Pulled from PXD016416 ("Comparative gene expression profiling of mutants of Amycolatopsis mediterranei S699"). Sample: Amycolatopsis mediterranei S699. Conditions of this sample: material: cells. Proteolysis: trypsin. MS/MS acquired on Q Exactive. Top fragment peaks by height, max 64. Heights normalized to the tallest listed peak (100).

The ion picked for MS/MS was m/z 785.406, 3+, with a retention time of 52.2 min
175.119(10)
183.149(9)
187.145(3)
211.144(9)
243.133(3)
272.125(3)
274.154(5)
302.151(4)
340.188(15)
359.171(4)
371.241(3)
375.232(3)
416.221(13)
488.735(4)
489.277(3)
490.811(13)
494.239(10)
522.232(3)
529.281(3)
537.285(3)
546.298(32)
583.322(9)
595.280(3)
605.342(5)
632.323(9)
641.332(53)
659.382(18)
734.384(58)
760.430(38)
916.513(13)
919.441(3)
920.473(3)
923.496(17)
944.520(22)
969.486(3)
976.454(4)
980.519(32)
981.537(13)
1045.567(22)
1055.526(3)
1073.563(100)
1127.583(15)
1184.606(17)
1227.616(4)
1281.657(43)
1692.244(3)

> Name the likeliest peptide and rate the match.
SRFTIEPLEPGFGYTLGNSLR
Posterior probability: 0.99
Competing matches: nothing close

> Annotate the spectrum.
y1 175.119, PL-CO internal 183.149, PL internal 211.144, IE internal 243.133, PGF internal 302.151, IEP internal 340.188, PGFG internal 359.171, y3 375.232, b7 2+ 416.221, y4 489.277, PGFGY internal 522.232, b9 2+ 537.285, y5 546.298, b5 605.342, y12-H2O 2+ 632.323, y12 2+ 641.332, y6 659.382, b6 734.384, y7 760.430, y8 923.496, b8 944.520, y9 980.519, a9 1045.567, b9 1073.563, y10 1127.583, y11 1184.606, y12 1281.657

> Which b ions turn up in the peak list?
b5, b6, b7, b8 and b9.

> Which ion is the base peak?
The signal at m/z 1073.563 is annotated b9: the first 9 residues (SRFTIEPLE), charge 1+.